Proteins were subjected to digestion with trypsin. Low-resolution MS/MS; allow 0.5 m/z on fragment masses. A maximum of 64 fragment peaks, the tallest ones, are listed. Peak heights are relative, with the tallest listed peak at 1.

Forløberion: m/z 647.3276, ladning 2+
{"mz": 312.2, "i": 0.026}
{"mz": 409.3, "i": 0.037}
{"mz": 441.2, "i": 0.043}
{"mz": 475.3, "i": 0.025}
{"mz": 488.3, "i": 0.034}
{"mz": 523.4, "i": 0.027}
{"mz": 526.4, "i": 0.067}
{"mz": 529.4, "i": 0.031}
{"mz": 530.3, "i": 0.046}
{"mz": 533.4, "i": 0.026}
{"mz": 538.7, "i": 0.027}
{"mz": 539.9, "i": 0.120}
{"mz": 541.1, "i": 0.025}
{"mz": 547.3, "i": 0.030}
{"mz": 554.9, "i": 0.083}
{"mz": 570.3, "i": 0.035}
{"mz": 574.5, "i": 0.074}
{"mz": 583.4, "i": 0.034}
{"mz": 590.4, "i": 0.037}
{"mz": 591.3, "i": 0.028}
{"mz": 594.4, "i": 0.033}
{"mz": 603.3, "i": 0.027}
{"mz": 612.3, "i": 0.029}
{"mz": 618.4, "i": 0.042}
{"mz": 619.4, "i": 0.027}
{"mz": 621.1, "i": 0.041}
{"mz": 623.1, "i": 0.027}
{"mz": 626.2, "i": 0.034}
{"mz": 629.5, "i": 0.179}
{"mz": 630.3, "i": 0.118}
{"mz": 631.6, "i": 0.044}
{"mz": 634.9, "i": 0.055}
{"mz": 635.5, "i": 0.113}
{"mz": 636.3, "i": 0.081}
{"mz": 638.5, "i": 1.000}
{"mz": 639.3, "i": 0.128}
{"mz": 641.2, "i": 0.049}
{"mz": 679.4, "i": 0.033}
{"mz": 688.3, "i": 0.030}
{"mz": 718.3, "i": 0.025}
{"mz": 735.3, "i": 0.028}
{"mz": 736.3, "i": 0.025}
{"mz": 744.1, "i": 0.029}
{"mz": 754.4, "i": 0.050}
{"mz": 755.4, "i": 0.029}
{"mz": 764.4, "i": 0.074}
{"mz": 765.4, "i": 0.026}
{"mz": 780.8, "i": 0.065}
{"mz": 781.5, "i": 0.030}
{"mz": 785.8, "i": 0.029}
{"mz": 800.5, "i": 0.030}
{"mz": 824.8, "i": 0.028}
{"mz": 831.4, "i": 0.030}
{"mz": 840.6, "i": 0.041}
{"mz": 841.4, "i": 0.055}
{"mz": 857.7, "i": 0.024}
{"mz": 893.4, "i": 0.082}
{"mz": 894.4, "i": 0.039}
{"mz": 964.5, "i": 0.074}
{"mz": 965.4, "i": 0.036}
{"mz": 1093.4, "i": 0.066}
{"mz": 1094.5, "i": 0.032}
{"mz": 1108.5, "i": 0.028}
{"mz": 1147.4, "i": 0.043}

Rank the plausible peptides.
LSEAEEFDLIK - good, 90% / ANGPLSIAEYMK - speculative, 5%
Another sequence also explains some of the peaks.

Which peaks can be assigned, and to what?
638.5: prec-18^2
635.5: y5
893.4: y7
764.4: y6
964.5: y8
1093.4: y9
641.2: b6-18
530.3: b5
1147.4: b10
894.4: y7+i
965.4: y8+i
488.3: y4
1094.5: y9+i
765.4: y6+i